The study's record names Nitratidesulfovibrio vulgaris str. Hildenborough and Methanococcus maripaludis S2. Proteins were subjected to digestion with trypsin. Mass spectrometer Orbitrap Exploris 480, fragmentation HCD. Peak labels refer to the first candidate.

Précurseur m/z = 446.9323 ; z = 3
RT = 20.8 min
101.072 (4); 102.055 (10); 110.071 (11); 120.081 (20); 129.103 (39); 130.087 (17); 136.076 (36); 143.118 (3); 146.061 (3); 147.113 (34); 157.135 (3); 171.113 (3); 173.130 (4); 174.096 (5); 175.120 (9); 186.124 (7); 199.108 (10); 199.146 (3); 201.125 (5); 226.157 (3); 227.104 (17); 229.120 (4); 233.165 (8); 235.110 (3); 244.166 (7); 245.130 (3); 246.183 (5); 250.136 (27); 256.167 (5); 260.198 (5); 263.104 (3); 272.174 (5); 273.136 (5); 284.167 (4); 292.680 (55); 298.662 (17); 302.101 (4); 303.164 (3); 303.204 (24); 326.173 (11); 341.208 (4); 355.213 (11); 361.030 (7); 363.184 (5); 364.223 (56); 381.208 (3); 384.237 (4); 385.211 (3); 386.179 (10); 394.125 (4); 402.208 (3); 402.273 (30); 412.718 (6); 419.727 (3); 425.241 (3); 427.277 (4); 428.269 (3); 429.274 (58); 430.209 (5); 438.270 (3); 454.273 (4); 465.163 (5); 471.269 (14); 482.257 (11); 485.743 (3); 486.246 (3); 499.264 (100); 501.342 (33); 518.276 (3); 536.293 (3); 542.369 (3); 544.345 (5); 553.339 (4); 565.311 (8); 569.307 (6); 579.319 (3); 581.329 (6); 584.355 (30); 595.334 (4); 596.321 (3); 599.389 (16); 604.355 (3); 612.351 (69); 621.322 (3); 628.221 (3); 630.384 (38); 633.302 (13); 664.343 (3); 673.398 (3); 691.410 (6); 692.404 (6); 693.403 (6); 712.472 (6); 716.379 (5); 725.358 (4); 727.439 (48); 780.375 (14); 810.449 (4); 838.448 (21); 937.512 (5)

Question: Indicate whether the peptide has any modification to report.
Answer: No modification to report.

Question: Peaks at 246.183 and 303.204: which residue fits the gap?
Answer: The interval measures 57.021 and matches glycine (G), residue mass 57.021.

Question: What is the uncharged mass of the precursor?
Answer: 1337.775 Da = 3 × (m/z − 1.00728).

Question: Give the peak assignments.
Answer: y(1) at 147.11, y(2) at 246.18, y(3) at 303.20, y(4) at 402.27, y(5) at 501.34, y(6) at 630.38, y(7) at 727.44, y(7)^2 at 364.22, b(3) at 384.24, b(4) at 499.26, b(4)^2 at 250.14, b(5) at 612.35, b(7) at 838.45, b(7)^2 at 419.73, b(8) at 937.51, y(1)-H2O at 129.10, y(1)-NH3 at 130.09, y(7)-H2O^2 at 355.21, a(4) at 471.27, a(5) at 584.36, a(7) at 810.45, internal PE-CO at 199.11, internal VV at 199.15, internal DI-CO at 201.13, internal PE at 227.10, internal DI at 229.12, internal VVG at 256.17, internal DIP at 326.17, internal EVVG at 385.21, internal NRD at 386.18, internal PEVV at 425.24, internal PEVVGV at 581.33, imm. E at 102.06

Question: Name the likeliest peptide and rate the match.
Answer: LNRDIPEVVGVK [99%]
Probable second peptide in the scan: YDDAYLGIGKPK [z=3] - y(2) at 244.17, b(3) at 394.13, b(4) at 465.16, y(5) at 542.37, y(6) at 599.39, y(7) at 712.47